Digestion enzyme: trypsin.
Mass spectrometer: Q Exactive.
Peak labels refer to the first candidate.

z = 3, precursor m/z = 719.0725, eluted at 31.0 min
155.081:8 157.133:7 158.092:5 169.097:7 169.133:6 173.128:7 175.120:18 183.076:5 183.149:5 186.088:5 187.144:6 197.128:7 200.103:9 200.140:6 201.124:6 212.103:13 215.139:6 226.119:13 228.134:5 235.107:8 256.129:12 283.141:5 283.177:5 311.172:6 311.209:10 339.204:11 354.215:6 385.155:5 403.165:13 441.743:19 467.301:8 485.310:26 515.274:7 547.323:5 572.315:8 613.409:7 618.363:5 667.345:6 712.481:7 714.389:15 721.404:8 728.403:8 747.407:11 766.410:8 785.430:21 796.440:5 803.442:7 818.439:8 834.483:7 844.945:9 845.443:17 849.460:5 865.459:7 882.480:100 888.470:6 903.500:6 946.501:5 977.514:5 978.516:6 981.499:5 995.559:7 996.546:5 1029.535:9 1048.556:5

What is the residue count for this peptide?
Peptide length = 21 residues.

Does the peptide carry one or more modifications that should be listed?
Negative.

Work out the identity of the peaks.
175.120 y1 +R; 572.315 y5; 728.403 y7 +GV; 785.430 y8 +G; 882.480 y9 +P; 441.743 y9^2; 995.559 y10 +I; 547.323 b5; 618.363 b6 +A; 747.407 b7 +E; 818.439 b8 +A; 946.501 b9 +Q; 714.389 b14^2; 849.460 b17^2 +GVN; 158.092 y1-NH3; 354.215 y3-NH3; 865.459 y9-NH3; 796.440 y16-NH3^2; 1029.535 b10-H2O; 515.274 b10-H2O^2; 155.081 internal PG; 169.133 internal PV-CO; 187.144 internal TL-CO; 197.128 internal PV; 200.103 internal AQ; 200.140 internal AK; 212.103 internal PGG; 215.139 internal TL; 311.172 internal PGGV

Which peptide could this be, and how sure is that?
SAKLFAEAQTLIPGGVNSPVR 99%

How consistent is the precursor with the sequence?
Using the theoretical m/z of 719.0672, one obtains an error of +7.4 ppm.

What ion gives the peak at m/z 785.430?
The signal at m/z 785.430 corresponds to y8, namely the last 8 residues (GGVNSPVR), charge 1+.

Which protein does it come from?
Glutamate-1-semialdehyde 2,1-aminomutase (hemL, A0A0K2GJ57), residues 6 to 26.

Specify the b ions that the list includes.
b5, b6, b7, b8, b9, b14 and b17.